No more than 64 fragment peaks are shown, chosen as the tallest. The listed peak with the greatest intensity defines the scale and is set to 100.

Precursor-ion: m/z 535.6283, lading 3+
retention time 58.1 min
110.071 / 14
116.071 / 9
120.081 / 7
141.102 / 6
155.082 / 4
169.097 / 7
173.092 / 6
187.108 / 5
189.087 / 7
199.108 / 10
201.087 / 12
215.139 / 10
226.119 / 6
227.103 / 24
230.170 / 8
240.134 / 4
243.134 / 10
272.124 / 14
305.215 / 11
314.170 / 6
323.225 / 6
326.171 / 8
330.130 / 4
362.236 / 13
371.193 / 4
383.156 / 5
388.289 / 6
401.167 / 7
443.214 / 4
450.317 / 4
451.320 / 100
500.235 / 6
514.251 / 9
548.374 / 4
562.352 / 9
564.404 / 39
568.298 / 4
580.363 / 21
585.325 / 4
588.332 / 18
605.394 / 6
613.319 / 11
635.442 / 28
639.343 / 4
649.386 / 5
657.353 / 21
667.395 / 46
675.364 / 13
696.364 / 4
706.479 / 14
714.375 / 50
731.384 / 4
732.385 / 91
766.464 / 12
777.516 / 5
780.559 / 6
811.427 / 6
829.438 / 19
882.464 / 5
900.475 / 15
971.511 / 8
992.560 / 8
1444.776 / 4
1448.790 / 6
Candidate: LEAEAVPEVSEK[TMTpro]
Confidence: 99%
Monoisotopic mass: 1603.8630 Da; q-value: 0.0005; Protein: Glutaredoxin-3 (Glrx3, Q9JLZ1); Precursor neutral mass: 1603.863 Da
Fragment ions:
215.14: a2
243.13: b2
272.12: int(AEA)
305.22: intact tag
314.17: b3
326.17: int(VPE)
330.13: int(EAE)
371.19: int(AEAV)
401.17: int(EAEA)
443.21: b4
451.32: y1
514.25: b5
562.35: y2-H2O
580.36: y2
585.33: a6
613.32: b6
649.39: y3-H2O
667.40: y3
766.46: y4
992.56: y6

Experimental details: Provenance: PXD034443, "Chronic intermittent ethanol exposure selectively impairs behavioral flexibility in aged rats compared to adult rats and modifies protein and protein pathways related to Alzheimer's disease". Derived from Rattus norvegicus. Experimental condition: material: hippocampus; time: young adult (8 weeks old at start); tmt mix: ethanol gavage and water gavage rats; fraction: 2. The digest was prepared with trypsin. MS used: Q Exactive HF.